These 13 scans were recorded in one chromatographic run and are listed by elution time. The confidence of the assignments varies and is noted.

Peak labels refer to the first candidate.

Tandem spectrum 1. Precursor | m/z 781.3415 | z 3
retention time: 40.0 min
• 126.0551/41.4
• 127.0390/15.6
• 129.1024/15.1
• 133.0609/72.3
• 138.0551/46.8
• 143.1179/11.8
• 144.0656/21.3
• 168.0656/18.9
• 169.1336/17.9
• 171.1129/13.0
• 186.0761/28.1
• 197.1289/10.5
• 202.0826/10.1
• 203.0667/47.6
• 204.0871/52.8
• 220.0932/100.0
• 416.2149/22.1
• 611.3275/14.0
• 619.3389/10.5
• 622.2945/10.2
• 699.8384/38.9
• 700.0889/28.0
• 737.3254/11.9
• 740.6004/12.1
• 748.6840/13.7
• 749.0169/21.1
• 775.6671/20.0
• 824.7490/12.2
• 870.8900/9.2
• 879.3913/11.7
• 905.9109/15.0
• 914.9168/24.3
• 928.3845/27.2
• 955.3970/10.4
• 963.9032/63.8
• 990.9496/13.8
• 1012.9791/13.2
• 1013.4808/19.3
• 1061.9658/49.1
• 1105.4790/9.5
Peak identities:
| m/z | ion |
|---|---|
| 133.0609 | y1 |
| 220.0932 | y2 |
| 416.2149 | y4 |
| 171.1129 | b2 |
| 622.2945 | b6 |
| 928.3845 | b17²⁺ |
| 963.9032 | b18²⁺ |
| 1061.9658 | b20²⁺ |
| 1105.4790 | b21²⁺ |
| 202.0826 | y2-H2O |
| 203.0667 | y2-NH3 |
| 879.3913 | b17-H3PO4²⁺ |
| 914.9168 | b18-H3PO4²⁺ |
| 955.3970 | b18-NH3²⁺ |
| 1012.9791 | b20-H3PO4²⁺ |
| 143.1179 | a2 |
| 748.6840 | prec-H3PO4³⁺ |
| 775.6671 | prec-NH3³⁺ |
| 169.1336 | internal-PV-CO |
| 197.1289 | internal-PV |
| 749.0169 | prec-H3PO4³⁺ iso1 |
| 1013.4808 | b20-H3PO4²⁺ iso1 |
Potential peptides:
#1 VAEQGHS[Phospho]SDKEHIGQGDAPVSN: low
#2 VAEQGHSS[Phospho]DKEHIGQGDAPVSN: very low
Precursor neutral mass: 2341.003 Da

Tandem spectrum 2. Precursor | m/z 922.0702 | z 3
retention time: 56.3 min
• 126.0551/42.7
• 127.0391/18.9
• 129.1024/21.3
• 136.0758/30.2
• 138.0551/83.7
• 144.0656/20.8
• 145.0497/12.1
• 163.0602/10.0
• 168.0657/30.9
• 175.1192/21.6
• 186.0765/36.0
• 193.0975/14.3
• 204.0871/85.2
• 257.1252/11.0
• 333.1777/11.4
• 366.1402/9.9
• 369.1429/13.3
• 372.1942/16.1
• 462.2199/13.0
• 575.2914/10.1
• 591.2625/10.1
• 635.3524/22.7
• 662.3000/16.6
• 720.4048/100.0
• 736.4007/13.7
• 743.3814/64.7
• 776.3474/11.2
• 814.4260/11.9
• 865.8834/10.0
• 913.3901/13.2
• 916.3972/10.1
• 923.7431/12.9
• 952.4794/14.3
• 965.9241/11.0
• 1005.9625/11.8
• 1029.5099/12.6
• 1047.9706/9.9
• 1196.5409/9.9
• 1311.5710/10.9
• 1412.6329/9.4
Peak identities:
| m/z | ion |
|---|---|
| 175.1192 | y1 |
| 575.2914 | y5 |
| 743.3814 | y7 |
| 372.1942 | y7²⁺ |
| 814.4260 | y8 |
| 1029.5099 | y11 |
| 257.1252 | b2 |
| 916.3972 | prec-NH3³⁺ |
| 136.0758 | immonium Y |
Potential peptides:
#1 QQPYN[Deamidated]SGSGYGSSGYNSGGTAPATGNQR: very low
#2 QQPYNSGSGYGSSGYN[Deamidated]SGGTAPATGNQR: very low
#3 QQPYNSGSGYGSSGYNSGGTAPATGNQR at M+1: very low
Precursor neutral mass: 2763.189 Da

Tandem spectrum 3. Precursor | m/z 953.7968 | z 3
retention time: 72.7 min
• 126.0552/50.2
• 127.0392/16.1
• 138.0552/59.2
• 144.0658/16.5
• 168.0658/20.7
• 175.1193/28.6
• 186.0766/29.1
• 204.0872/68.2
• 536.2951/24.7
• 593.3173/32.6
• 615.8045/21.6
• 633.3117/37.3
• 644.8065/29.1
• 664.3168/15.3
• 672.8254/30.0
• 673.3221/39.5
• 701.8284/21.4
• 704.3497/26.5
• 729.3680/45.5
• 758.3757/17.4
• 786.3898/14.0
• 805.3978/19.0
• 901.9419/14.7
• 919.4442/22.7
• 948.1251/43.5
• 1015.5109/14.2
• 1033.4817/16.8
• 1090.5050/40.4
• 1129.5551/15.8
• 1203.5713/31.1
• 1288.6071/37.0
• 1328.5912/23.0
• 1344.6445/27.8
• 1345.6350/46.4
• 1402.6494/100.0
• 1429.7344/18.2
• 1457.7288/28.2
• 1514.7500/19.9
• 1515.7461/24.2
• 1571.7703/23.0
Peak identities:
| m/z | ion |
|---|---|
| 175.1193 | y1 |
| 633.3117 | y5 |
| 704.3497 | y6 |
| 805.3978 | y7 |
| 919.4442 | y8 |
| 1033.4817 | y9 |
| 1090.5050 | y10 |
| 1288.6071 | y12 |
| 644.8065 | y12²⁺ |
| 1345.6350 | y13 |
| 673.3221 | y13²⁺ |
| 1402.6494 | y14 |
| 701.8284 | y14²⁺ |
| 1515.7461 | y15 |
| 758.3757 | y15²⁺ |
| 536.2951 | b4 |
| 593.3173 | b5 |
| 1015.5109 | b11 |
| 1129.5551 | b12 |
| 615.8045 | b13²⁺ |
| 1344.6445 | b14 |
| 672.8254 | b14²⁺ |
| 1457.7288 | b15 |
| 729.3680 | b15²⁺ |
| 1514.7500 | b16 |
| 1571.7703 | b17 |
| 786.3898 | b17²⁺ |
| 1328.5912 | y13-NH3 |
| 664.3168 | b14-NH3²⁺ |
| 1429.7344 | a15 |
| 948.1251 | prec-NH3³⁺ |
Potential peptides:
#1 [Carbamidomethyl]-RPPQGPPGGGGNTNIGGPTGNNTAGSWQR: low
Precursor neutral mass: 2858.369 Da

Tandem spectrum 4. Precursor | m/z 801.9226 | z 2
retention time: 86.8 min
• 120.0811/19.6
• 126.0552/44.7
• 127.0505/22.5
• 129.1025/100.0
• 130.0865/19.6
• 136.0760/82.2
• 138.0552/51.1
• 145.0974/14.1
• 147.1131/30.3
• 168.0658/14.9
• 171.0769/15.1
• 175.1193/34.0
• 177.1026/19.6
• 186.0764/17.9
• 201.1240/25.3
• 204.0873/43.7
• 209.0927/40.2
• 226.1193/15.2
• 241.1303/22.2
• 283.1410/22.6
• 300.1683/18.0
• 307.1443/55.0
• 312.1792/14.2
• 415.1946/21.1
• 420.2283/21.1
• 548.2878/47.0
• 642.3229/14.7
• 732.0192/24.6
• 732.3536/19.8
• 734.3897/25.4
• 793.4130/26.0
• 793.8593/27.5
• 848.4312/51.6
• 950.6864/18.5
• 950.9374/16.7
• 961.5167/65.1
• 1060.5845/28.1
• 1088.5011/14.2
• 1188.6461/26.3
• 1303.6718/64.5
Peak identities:
| m/z | ion |
|---|---|
| 147.1131 | y1 |
| 307.1443 | y2 |
| 420.2283 | y3 |
| 548.2878 | y5 |
| 734.3897 | y7 |
| 848.4312 | y8 |
| 961.5167 | y9 |
| 1060.5845 | y10 |
| 1188.6461 | y11 |
| 1303.6718 | y12 |
| 300.1683 | b2 |
| 415.1946 | b3 |
| 642.3229 | b5 |
| 129.1025 | y1-H2O |
| 130.0865 | y1-NH3 |
| 283.1410 | b2-NH3 |
| 793.4130 | prec-NH3²⁺ |
Potential peptides:
#1 [Carbamidomethyl]-NKDQVINSVGALC[Carbamidomethyl]K: medium
Precursor neutral mass: 1601.831 Da

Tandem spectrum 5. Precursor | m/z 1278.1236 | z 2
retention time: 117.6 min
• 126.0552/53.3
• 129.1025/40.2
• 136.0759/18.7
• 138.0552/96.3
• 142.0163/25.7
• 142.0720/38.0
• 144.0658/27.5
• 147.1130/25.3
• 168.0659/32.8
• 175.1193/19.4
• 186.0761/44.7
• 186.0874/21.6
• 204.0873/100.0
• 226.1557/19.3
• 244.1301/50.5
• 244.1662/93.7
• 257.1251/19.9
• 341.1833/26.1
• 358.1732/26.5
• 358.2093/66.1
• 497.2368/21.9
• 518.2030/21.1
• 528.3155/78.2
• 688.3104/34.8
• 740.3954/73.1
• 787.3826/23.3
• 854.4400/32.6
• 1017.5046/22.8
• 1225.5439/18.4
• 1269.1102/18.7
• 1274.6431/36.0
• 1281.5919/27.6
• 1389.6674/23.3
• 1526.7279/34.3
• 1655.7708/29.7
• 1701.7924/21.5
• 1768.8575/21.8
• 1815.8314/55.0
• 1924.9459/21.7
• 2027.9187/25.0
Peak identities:
| m/z | ion |
|---|---|
| 147.1130 | y1 |
| 244.1662 | y2 |
| 358.2093 | y3 |
| 528.3155 | y5 |
| 740.3954 | y7 |
| 854.4400 | y8 |
| 1017.5046 | y9 |
| 1274.6431 | y12 |
| 1389.6674 | y13 |
| 1526.7279 | y14 |
| 1655.7708 | y15 |
| 1768.8575 | y16 |
| 1924.9459 | y18 |
| 186.0874 | b2 |
| 257.1251 | b3 |
| 358.1732 | b4 |
| 518.2030 | b5 |
| 688.3104 | b7 |
| 787.3826 | b8 |
| 1281.5919 | b12 |
| 1701.7924 | b16 |
| 1815.8314 | b17 |
| 2027.9187 | b19 |
| 129.1025 | y1-H2O |
| 226.1557 | y2-H2O |
| 341.1833 | y3-NH3 |
| 1269.1102 | prec-H2O²⁺ |
| 497.2368 | internal-PDGIN |
| 136.0759 | immonium Y |
Potential peptides:
#1 [Carbamidomethyl]-AGATC[Carbamidomethyl]IGVIEHDGSIYNPDGINPK: very low
Precursor neutral mass: 2554.233 Da

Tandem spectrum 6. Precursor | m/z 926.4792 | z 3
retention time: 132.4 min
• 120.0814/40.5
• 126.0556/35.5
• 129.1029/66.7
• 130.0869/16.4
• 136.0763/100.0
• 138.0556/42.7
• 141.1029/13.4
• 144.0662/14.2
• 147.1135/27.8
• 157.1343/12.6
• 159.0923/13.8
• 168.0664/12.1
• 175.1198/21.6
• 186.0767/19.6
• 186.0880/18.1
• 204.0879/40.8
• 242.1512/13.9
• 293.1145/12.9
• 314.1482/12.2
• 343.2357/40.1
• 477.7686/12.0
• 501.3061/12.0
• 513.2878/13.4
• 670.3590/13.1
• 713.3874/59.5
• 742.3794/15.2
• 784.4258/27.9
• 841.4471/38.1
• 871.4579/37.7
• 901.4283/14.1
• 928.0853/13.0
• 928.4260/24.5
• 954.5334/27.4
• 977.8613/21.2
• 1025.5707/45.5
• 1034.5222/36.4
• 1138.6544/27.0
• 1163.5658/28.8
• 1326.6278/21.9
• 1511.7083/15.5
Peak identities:
| m/z | ion |
|---|---|
| 147.1135 | y1 |
| 343.2357 | y3 |
| 501.3061 | y5 |
| 713.3874 | y7 |
| 784.4258 | y8 |
| 871.4579 | y9 |
| 1034.5222 | y10 |
| 1163.5658 | y11 |
| 1326.6278 | y12 |
| 1511.7083 | y14 |
| 742.3794 | b6 |
| 841.4471 | b7 |
| 954.5334 | b8 |
| 477.7686 | b8²⁺ |
| 1025.5707 | b9 |
| 513.2878 | b9²⁺ |
| 1138.6544 | b10 |
| 129.1029 | y1-H2O |
| 130.0869 | y1-NH3 |
| 242.1512 | y5-H2O²⁺ |
| 186.0880 | internal-QG |
| 293.1145 | internal-YE |
| 314.1482 | internal-QGQ |
| 136.0763 | immonium Y |
Potential peptides:
#1 [Carbamidomethyl]-KVDNIDVLAIQGQYEYSAPDGTPVK: low
#2 KVDNID[Carbamidomethyl]VLAIQGQYEYSAPDGTPVK: very low
#3 KVD[Carbamidomethyl]NIDVLAIQGQYEYSAPDGTPVK: very low
Precursor neutral mass: 2776.416 Da

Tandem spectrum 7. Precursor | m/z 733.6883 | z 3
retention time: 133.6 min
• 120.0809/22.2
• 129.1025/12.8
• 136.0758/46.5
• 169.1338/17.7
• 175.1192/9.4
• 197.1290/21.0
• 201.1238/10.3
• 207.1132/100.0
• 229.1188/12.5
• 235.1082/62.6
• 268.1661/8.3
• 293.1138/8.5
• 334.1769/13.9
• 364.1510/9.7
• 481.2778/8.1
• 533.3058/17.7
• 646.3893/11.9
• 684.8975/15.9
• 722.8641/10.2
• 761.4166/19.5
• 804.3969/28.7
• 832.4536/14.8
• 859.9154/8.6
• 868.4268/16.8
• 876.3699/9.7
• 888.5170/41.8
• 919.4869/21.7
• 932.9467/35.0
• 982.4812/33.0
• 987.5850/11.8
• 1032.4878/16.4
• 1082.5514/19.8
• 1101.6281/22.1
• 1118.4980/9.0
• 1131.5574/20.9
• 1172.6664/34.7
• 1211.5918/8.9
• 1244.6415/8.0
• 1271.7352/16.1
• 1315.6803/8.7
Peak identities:
| m/z | ion |
|---|---|
| 804.3969 | y6 |
| 1032.4878 | y8 |
| 1131.5574 | y9 |
| 1244.6415 | y10 |
| 1315.6803 | y11 |
| 722.8641 | y12²⁺ |
| 868.4268 | y14²⁺ |
| 932.9467 | y15²⁺ |
| 982.4812 | y16²⁺ |
| 235.1082 | b2 |
| 334.1769 | b3 |
| 129.1025 | y1-H2O |
| 859.9154 | y14-NH3²⁺ |
| 207.1132 | a2 |
| 201.1238 | internal-VE-CO |
| 229.1188 | internal-VE |
| 293.1138 | internal-YE |
| 364.1510 | internal-YEA |
| 120.0809 | immonium F |
| 136.0758 | immonium Y |
Potential peptides:
#1 SFVEQYEAIVNNHQQYTK at M+1: high
Mods: none | Calculated mass: 2197.0440 Da | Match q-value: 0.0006 | Precursor neutral mass: 2198.043 Da (M+1 peak)

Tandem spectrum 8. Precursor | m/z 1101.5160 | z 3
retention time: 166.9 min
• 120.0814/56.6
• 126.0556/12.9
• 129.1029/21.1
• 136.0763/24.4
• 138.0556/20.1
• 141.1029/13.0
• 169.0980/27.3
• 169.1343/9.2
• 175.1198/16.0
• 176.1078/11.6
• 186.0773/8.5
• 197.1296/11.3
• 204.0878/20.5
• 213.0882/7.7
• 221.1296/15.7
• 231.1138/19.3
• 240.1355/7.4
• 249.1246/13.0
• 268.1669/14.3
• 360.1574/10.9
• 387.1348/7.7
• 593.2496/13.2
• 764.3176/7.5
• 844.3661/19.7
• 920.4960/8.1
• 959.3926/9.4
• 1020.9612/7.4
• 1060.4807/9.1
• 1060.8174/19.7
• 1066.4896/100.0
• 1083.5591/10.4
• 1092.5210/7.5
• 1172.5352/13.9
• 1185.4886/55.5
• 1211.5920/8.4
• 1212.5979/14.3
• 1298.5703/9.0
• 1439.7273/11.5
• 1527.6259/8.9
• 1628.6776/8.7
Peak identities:
| m/z | ion |
|---|---|
| 175.1198 | y1 |
| 844.3661 | y7 |
| 959.3926 | y8 |
| 1185.4886 | y10 |
| 593.2496 | y10²⁺ |
| 197.1296 | b2-H2O |
| 120.0814 | immonium F |
| 136.0763 | immonium Y |
Potential peptides:
#1 LTTMHDFGYVALNM[Oxidation]KYVNPEDSGTYTC[Carbamidomethyl]R at M+3: very low
#2 LTTM[Oxidation]HDFGYVALNMKYVN[Deamidated]PEDSGTYTC[Carbamidomethyl]R at M+2: very low
#3 LTTM[Oxidation]HDFGYVALNMKYVNPEDSGTYTC[Carbamidomethyl]R at M+3: very low
#4 LTTM[Oxidation]HDFGYVALN[Deamidated]MKYVNPEDSGTYTC[Carbamidomethyl]R at M+2: very low
Precursor neutral mass: 3301.526 Da (M+3 peak)

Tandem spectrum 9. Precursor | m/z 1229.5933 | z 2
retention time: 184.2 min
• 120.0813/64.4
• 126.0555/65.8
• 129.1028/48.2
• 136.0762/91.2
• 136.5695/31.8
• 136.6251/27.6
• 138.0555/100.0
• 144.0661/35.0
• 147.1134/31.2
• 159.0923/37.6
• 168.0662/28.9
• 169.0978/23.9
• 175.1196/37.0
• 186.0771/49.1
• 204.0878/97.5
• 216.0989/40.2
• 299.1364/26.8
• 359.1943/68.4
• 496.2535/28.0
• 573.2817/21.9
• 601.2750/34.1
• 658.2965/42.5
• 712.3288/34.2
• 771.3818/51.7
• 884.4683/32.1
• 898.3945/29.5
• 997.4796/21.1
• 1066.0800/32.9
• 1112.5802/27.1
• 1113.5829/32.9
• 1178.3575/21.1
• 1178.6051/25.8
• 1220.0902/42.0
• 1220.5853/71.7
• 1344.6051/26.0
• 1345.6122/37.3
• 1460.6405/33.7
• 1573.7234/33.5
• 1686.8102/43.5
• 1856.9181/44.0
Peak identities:
| m/z | ion |
|---|---|
| 147.1134 | y1 |
| 359.1943 | y3 |
| 496.2535 | y4 |
| 712.3288 | y6 |
| 898.3945 | y8 |
| 1344.6051 | y12 |
| 216.0989 | b2 |
| 601.2750 | b5 |
| 658.2965 | b6 |
| 771.3818 | b7 |
| 884.4683 | b8 |
| 1112.5802 | b10 |
| 129.1028 | y1-H2O |
| 299.1364 | b3-H2O |
| 573.2817 | a5 |
| 1220.0902 | prec-NH3²⁺ |
| 120.0813 | immonium F |
| 1113.5829 | b10 iso1 |
| 1220.5853 | prec-NH3²⁺ iso1 |
| 1345.6122 | y12 iso1 |
Potential peptides:
#1 NTTFHGILLDALFDADSEHPDK at M+2: high
Mods: none | Calculated mass: 2455.1656 Da | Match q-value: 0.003 | From protein: Fatty acid synthase (A0A8R2R2F9) | Organism: Bombyx mori | Precursor neutral mass: 2457.172 Da (M+2 peak)

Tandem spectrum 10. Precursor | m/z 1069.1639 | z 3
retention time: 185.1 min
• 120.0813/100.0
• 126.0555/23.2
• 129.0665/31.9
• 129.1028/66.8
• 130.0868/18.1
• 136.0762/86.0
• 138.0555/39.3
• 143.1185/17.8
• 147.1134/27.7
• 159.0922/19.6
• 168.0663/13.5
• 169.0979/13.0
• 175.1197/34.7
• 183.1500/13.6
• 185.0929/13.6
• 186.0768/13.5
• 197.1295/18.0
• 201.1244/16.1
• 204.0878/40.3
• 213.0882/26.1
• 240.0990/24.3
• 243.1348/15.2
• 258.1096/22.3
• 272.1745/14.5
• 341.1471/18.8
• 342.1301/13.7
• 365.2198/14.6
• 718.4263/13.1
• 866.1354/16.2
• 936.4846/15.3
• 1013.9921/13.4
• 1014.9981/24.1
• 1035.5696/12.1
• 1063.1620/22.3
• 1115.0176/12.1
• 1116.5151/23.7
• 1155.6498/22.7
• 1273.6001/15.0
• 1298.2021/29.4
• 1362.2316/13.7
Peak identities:
| m/z | ion |
|---|---|
| 147.1134 | y1 |
| 365.2198 | y3 |
| 1013.9921 | y17²⁺ |
| 1115.0176 | y19²⁺ |
| 1273.6001 | y22²⁺ |
| 258.1096 | b2 |
| 129.1028 | y1-H2O |
| 130.0868 | y1-NH3 |
| 201.1244 | y2-NH3 |
| 240.0990 | b2-H2O |
| 341.1471 | b3-H2O |
| 342.1301 | b3-NH3 |
| 1063.1620 | prec-H2O³⁺ |
| 120.0813 | immonium F |
Potential peptides:
#1 EQTEATFAVSDKDDFTHELN[Deamidated]EFGIDFAK: low
Precursor neutral mass: 3204.470 Da

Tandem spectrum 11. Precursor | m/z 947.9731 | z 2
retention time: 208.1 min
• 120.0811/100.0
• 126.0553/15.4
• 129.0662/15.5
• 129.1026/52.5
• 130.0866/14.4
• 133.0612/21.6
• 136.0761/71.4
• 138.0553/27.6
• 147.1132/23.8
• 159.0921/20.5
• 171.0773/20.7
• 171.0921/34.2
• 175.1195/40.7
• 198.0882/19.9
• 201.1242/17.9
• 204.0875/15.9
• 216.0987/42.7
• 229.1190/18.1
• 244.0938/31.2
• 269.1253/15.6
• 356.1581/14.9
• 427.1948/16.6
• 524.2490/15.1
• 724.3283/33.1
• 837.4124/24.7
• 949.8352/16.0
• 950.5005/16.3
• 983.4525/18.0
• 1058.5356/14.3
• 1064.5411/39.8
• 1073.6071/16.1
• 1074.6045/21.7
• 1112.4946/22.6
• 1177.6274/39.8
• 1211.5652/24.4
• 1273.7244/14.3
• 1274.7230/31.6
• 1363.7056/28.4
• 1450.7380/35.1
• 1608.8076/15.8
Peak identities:
| m/z | ion |
|---|---|
| 175.1195 | y1 |
| 524.2490 | y4 |
| 724.3283 | y6 |
| 837.4124 | y7 |
| 950.5005 | y8 |
| 1064.5411 | y9 |
| 1177.6274 | y10 |
| 1363.7056 | y11 |
| 1450.7380 | y12 |
| 1608.8076 | y14 |
| 129.0662 | b1 |
| 216.0987 | b2 |
| 1058.5356 | b10 |
| 198.0882 | b2-H2O |
| 269.1253 | b3-H2O |
| 356.1581 | b4-H2O |
| 427.1948 | b5-H2O |
| 136.0761 | immonium Y |
| 159.0921 | immonium W |
Potential peptides:
#1 [Carbamidomethyl]-ASASASWLNLIAEYADR: medium
Precursor neutral mass: 1893.932 Da

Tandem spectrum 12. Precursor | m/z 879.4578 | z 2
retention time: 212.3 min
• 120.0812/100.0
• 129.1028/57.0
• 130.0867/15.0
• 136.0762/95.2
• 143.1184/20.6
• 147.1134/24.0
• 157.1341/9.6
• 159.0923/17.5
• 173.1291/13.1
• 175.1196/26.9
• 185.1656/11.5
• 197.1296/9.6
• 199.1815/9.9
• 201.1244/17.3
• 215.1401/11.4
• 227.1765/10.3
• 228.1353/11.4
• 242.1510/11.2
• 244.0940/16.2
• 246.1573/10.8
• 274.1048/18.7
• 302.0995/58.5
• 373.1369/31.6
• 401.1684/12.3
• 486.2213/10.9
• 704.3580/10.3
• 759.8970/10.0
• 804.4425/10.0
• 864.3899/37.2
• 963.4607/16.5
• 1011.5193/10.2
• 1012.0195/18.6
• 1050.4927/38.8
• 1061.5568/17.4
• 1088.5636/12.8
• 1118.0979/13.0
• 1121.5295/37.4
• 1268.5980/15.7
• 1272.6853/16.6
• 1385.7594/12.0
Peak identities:
| m/z | ion |
|---|---|
| 147.1134 | y1 |
| 1088.5636 | y8 |
| 1272.6853 | y10 |
| 1385.7594 | y11 |
| 302.0995 | b2 |
| 373.1369 | b3 |
| 486.2213 | b4 |
| 129.1028 | y1-H2O |
| 130.0867 | y1-NH3 |
| 201.1244 | y2-NH3 |
| 274.1048 | a2 |
| 120.0812 | immonium F |
| 136.0762 | immonium Y |
Potential peptides:
#1 [Carbamidomethyl]-DEAIALFHLFYYAK: very low
#2 D[Carbamidomethyl]EAIALFHLFYYAK: very low
#3 DE[Carbamidomethyl]AIALFHLFYYAK: very low
Precursor neutral mass: 1756.901 Da

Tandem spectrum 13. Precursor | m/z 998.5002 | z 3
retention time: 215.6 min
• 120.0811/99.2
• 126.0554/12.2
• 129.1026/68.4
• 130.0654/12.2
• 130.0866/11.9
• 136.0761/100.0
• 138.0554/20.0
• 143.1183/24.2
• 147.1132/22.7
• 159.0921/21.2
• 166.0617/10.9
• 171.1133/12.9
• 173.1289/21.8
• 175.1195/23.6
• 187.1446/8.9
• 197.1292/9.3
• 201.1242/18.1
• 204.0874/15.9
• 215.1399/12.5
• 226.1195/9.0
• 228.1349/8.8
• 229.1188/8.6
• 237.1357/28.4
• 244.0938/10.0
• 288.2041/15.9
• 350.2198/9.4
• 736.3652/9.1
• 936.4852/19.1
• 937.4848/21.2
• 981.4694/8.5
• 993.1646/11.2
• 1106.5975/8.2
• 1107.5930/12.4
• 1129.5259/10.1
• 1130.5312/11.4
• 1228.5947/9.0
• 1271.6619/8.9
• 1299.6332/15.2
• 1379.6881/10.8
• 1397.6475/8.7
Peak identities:
| m/z | ion |
|---|---|
| 1129.5259 | y9 |
| 1228.5947 | y10 |
| 1299.6332 | y11 |
| 237.1357 | b2 |
| 350.2198 | b3 |
| 1271.6619 | b11 |
| 120.0811 | immonium F |
| 136.0761 | immonium Y |
| 1130.5312 | y9 iso1 |
Potential peptides:
#1 VHLNQGQFLYAFYIAVIQRPDC[Carbamidomethyl]HGF: fairly high
Mods: carbamidomethylation on C22 | Calculated mass: 2992.4807 Da | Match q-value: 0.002 | From protein: Sex-specific storage-protein 2 (SP2, P20613) | Organism: Bombyx mori | Precursor neutral mass: 2992.479 Da | Peptide ends: one end was not made by the enzyme

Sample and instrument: Sample origin: Bombyx mori. Experimental condition: extract: HILIC glycopeptide enrichment, trypsin in-solution digest. Digestion: trypsin. Acquisition: HCD on Q Exactive HF.